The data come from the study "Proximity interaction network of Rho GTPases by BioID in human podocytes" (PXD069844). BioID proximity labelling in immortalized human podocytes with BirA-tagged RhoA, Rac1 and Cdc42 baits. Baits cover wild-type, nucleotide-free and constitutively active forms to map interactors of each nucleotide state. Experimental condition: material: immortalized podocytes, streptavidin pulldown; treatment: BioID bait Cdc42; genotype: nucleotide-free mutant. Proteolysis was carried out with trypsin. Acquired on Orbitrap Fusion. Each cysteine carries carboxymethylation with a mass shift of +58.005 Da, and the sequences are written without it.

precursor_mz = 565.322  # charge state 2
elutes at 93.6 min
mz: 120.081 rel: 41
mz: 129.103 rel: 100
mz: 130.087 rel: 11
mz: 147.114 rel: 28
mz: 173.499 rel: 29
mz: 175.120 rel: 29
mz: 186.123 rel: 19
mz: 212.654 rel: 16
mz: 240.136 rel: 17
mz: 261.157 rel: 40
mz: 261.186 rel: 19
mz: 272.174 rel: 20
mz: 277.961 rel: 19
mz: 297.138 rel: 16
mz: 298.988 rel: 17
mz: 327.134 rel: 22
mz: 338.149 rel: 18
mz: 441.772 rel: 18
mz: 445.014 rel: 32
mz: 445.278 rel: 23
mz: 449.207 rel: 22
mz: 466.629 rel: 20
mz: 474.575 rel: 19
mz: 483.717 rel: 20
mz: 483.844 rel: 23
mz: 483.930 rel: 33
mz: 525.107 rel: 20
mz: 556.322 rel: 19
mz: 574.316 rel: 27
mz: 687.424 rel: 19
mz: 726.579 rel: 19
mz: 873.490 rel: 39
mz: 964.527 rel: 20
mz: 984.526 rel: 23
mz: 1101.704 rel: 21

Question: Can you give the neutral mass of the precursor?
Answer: (m/z − 1.00728) × 2 = 1128.629 Da.

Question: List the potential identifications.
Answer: KQWLEALGGK [99%]

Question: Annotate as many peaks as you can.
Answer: 129.103 y1-H2O | 130.087 y1-NH3 | 147.114 y1 | 186.123 y2-H2O | 240.136 b2-NH3 | 261.157 y3 | 445.278 y5 | 556.322 b4 | 574.316 y6 | 873.490 y8 | 984.526 y9-NH3

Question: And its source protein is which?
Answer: Rho GTPase-activating protein 10 (ARHGAP10, A1A4S6), residues 361 to 370.

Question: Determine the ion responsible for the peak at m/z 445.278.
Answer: m/z 445.278: y5, the last 5 residues (ALGGK), charge 1+.